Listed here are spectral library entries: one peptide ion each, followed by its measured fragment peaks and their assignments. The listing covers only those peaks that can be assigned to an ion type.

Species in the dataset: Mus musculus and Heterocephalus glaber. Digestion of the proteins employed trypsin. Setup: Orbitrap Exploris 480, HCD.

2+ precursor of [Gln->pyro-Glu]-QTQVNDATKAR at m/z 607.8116
323.13 52 b3-H2O
341.15 48 b3
475.30 37 y4
546.34 66 y5
661.36 57 y6
775.41 100 y7
How sure: 99%

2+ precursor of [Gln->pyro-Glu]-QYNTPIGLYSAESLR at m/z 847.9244
247.11 14 a2
375.23 15 y3
389.15 34 b3
472.18 27 b4-H2O
490.20 21 b4
662.35 34 y6
825.41 57 y7
938.50 15 y8
995.51 96 y9
1108.61 12 y10
1205.66 100 y11
How sure: 99%